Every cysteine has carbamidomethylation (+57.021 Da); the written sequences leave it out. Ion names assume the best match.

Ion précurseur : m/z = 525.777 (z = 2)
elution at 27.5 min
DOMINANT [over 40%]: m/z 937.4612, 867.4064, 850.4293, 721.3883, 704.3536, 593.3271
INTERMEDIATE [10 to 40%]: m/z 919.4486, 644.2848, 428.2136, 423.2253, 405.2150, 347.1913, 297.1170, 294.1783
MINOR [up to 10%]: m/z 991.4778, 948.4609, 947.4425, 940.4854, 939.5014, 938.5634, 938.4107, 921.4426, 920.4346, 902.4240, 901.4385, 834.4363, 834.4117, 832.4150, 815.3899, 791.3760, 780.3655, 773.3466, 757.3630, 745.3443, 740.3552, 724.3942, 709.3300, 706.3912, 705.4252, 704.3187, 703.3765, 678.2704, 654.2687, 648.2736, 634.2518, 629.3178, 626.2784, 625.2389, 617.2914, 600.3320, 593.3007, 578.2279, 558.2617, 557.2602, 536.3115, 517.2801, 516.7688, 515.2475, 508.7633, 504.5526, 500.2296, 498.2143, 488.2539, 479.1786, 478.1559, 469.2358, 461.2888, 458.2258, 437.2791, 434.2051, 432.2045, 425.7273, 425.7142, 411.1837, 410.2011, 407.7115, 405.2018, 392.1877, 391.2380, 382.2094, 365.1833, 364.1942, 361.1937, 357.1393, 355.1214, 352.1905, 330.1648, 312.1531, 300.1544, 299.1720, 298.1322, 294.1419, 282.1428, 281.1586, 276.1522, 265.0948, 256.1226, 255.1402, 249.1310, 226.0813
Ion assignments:
| m/z | ion |
|---|---|
| 282.1428 | internal GIE-H2O |
| 294.1783 | y2 |
| 299.1720 | internal QGI |
| 300.1544 | internal GIE |
| 312.1531 | b3-H2O |
| 330.1648 | b3 |
| 352.1905 | y6-H2O²⁺ |
| 361.1937 | y6²⁺ |
| 405.2150 | y3-H2O |
| 423.2253 | y3 |
| 425.7142 | y7²⁺ |
| 428.2136 | internal EQGI |
| 458.2258 | b4 |
| 469.2358 | y8²⁺ |
| 498.2143 | b5-NH3 |
| 515.2475 | b5 |
| 516.7688 | precursor-H2O²⁺ |
| 536.3115 | y4 |
| 593.3271 | y5 |
| 703.3765 | y6-H2O |
| 704.3536 | y6-NH3 |
| 721.3883 | y6 |
| 740.3552 | b7-NH3 |
| 757.3630 | b7 |
| 832.4150 | y7-H2O |
| 850.4293 | y7 |
| 919.4486 | y8-H2O |
| 920.4346 | y8-NH3 |
| 937.4612 | y8 |
Best match: LSEQGIEFK
ID confidence: almost certain
Modified residues: none | Chemical formula: C47H75N11O16 | Monoisotopic mass: 1049.5393 Da | From protein: ABC transporter ATP-binding protein (CCNA_03483, A0A0H3CCD9) | Residues: 285-293 | Taxon: Caulobacter vibrioides | Order taken from the database: F8-K9

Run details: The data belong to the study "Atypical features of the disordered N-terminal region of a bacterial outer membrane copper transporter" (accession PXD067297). This one is from Caulobacter vibrioides NA1000. Conditions of this sample: strain: NA1000; medium: PYE. The proteins were cleaved with trypsin. Note that the instrument was timsTOF Pro.